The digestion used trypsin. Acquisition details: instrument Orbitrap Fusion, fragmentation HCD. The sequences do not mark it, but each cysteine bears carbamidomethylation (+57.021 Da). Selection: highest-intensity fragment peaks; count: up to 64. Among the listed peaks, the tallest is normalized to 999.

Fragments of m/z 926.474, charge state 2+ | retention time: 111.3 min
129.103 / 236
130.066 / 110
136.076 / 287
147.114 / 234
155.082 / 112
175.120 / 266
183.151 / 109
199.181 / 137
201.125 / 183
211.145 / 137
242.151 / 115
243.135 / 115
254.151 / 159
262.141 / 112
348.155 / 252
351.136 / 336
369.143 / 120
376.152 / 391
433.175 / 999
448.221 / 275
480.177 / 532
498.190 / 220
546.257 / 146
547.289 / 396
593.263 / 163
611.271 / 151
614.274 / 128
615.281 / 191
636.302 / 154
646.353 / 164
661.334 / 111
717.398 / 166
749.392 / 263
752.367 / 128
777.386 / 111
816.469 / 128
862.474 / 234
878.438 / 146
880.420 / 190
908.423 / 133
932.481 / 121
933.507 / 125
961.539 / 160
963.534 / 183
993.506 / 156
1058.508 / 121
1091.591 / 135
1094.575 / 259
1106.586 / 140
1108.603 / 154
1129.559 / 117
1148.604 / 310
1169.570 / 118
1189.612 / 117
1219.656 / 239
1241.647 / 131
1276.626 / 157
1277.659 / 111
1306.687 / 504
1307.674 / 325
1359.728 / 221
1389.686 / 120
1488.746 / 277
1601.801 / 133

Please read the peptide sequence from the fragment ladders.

The precursor ion at m/z 926.474 carries charge 2+, so its neutral mass is 1850.933 Da.

y ions, from the C-terminus, starting at water plus a proton (19.018):
y1 147.114: +128.096 = K
y2 262.141: +115.027 = D
y3 448.221: +186.080 = W
y4 547.289: +99.068 = V
y5 646.353: +99.064 = V
y6 717.398: +71.045 = A
y7 816.469: +99.071 = V
y8 963.534: +147.065 = F
y9 1091.591: +128.057 = Q
y10 1148.604: +57.013 = G
y11 1219.656: +71.052 = A
y12 1306.687: +87.031 = S
The gap from the last y ion to the whole peptide (MH+) is 545.25, which corresponds to an unassigned stretch

b series, N-terminal residue first, counted from a proton (1.007):
b? 376.152: +375.145 = an unassigned stretch
b? 433.175: +57.023 = G
b? 546.257: +113.082 = L/I

Putting the steps together: [gap 375.145]GLSAGQFVAVVWDK. This is not a full sequence. L is written for L/I.

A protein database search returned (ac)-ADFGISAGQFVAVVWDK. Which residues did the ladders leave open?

Gap 375.145 -> (ac)-ADF (375.143)
The whole peptide comes to 1850.920 Da, against 1850.933 measured.

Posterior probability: 99%
Identified fragments:
433.175 b4
1306.687 y12
547.289 y4
376.152 b3
1148.604 y10
448.221 y3
348.155 a3
1219.656 y11
129.103 y1-H2O
147.114 y1
615.281 b6-H2O
963.534 y8
717.398 y6
646.353 y5
546.257 b5
1091.591 y9
816.469 y7
262.141 y2